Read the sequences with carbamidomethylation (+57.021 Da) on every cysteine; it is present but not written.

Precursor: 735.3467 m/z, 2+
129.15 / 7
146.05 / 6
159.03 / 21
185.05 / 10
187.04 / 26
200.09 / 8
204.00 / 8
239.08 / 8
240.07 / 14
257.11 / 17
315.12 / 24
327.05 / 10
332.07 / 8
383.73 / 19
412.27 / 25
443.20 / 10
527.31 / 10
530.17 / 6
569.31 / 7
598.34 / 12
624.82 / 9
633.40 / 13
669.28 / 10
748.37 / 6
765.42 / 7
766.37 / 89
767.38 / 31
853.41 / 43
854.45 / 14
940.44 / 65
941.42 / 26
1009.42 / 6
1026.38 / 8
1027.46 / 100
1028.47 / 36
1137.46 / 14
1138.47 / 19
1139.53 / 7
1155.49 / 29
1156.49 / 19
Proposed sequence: DAQQSSSPAADNLR[+10.0083] (prob. 99%)
Modified residues: a heavy SILAC label on R14
Elemental formula: C51[13C]6H94N16[15N]4O25
Calculated mass: 1468.6782 Da
Precursor mass error: +0.5 ppm
Cleavages seen: 11 of 13
Stretches of unproven order: D1-A2, N12-L13
Peaks accounted for:
129.15 / 7 unknown
146.05 / 6 unknown
159.03 / 21 a2
185.05 / 10 y1
187.04 / 26 b2
200.09 / 8 unknown
204.00 / 8 unknown
239.08 / 8 unknown
240.07 / 14 unknown
257.11 / 17 unknown
315.12 / 24 b3
327.05 / 10 unknown
332.07 / 8 unknown
383.73 / 19 y7 2+
412.27 / 25 y3
443.20 / 10 b4
527.31 / 10 y4
530.17 / 6 b5
569.31 / 7 y11-H2O 2+
598.34 / 12 y5
624.82 / 9 unknown
633.40 / 13 y12-H2O 2+
669.28 / 10 y6
748.37 / 6 y7-H2O
765.42 / 7 unknown
766.37 / 89 y7
767.38 / 31 y7 13C
853.41 / 43 y8
854.45 / 14 y8 13C
940.44 / 65 y9
941.42 / 26 y9 13C
1009.42 / 6 y10-H2O
1026.38 / 8 unknown
1027.46 / 100 y10
1028.47 / 36 y10 13C
1137.46 / 14 y11-H2O
1138.47 / 19 y11-NH3
1139.53 / 7 y11-NH3 13C
1155.49 / 29 y11
1156.49 / 19 y11 13C

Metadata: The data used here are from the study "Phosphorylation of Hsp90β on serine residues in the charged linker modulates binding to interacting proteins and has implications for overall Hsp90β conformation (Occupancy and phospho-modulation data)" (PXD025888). The sample material stems from Homo sapiens. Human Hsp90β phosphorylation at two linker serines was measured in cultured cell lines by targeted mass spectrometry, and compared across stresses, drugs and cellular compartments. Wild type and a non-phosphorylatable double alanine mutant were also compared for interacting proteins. MS instrument: Orbitrap Fusion. Low-resolution MS/MS; allow 0.5 m/z on fragment masses.